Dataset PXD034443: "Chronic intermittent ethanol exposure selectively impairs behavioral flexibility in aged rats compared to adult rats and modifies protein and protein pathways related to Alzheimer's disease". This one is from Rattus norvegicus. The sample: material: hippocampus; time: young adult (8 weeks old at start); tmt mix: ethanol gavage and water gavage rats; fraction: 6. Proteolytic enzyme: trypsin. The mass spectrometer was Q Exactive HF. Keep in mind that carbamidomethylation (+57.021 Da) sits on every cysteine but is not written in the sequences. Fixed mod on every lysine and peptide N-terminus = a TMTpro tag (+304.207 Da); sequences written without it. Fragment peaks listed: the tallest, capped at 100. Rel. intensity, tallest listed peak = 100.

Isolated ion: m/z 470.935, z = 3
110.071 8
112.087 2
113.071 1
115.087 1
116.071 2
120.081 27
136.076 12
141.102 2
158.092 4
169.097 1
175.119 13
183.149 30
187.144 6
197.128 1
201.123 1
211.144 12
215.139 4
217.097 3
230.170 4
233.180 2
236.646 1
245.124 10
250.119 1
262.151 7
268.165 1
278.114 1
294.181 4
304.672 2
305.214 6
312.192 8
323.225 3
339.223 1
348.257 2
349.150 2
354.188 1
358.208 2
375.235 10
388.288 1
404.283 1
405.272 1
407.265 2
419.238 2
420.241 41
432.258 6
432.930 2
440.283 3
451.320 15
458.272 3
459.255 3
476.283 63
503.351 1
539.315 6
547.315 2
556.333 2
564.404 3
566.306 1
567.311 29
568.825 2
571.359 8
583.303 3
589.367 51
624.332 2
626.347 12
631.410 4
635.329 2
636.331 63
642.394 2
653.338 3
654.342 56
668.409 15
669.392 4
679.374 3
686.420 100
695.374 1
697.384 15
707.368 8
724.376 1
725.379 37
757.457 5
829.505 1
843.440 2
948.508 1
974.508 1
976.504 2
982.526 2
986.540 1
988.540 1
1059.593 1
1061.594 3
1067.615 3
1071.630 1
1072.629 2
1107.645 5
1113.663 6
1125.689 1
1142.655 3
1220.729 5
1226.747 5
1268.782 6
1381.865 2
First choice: DFSAPLTISR
Certainty: high
Also possible: none found
Mods: only the fixed ones
Molecular formula: C57[13C]7H104N14[15N]2O19
Monoisotopic mass: 1409.7839 Da
Share of listed intensity explained: 80%
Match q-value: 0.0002
Fragment annotation: {"y1": 175.12, "y2": 262.15, "y3": 375.24, "y4": 476.28, "y5": 589.37, "y6": 686.42, "y7": 757.46, "b1": 420.24, "b2": 567.31, "b3": 654.34, "b4": 725.38, "y1-17": 158.09, "y2-17": 245.12, "y3-17": 358.21, "y4-18": 458.27, "y4-17": 459.26, "y5-18": 571.36, "y6-18": 668.41, "y6-17": 669.39, "b3-18": 636.33, "b4-18": 707.37, "a2": 539.32, "a3": 626.35, "a4": 697.38, "int AP-28": 141.10, "int AP": 169.10, "int PL-28": 183.15, "int LT-28": 187.14, "int LT-18": 197.13, "int IS": 201.12, "int PL": 211.14, "int LT": 215.14, "int PLT-18": 294.18, "int PLT": 312.19, "imm(R-17)": 112.09, "imm(F)": 120.08, "intact tag": 305.21}